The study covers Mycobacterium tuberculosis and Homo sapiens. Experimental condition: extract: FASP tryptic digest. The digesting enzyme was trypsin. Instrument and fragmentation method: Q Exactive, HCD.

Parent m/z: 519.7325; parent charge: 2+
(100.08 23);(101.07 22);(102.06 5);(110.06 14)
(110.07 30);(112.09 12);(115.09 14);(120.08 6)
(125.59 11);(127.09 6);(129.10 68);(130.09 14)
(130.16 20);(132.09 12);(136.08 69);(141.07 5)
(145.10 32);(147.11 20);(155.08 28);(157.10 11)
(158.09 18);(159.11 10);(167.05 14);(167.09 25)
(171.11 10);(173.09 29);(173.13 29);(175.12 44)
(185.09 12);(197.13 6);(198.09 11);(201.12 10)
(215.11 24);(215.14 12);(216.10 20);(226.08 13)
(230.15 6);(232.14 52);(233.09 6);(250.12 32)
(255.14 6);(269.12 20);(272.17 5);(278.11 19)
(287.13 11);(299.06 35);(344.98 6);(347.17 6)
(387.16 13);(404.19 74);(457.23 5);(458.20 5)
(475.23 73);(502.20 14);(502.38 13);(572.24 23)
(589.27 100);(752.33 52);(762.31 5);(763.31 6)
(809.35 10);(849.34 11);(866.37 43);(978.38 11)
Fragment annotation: 175.12 is y1 +R, 347.17 is y2 +D[Carbamidomethyl], 404.19 is y3 +G, 475.23 is y4 +A, 589.27 is y5 +N, 752.33 is y6 +Y, 866.37 is y7 +N, 173.09 is b2 +AT, 287.13 is b3 +N, 158.09 is y1-NH3, 387.16 is y3-NH3, 458.20 is y4-NH3, 572.24 is y5-NH3, 849.34 is y7-NH3, 155.08 is b2-H2O, 269.12 is b3-H2O, 145.10 is a2, 198.09 is int(TN-H2O), 216.10 is int(TN), 250.12 is int(NY-CO), 278.11 is int(NY), 112.09 is imm. R-NH3, 136.08 is imm. Y
Rank 1: ATNYNAGD[Carbamidomethyl]R
P(correct): 0.70
Runners-up: another sequence or form (confidence 0.30)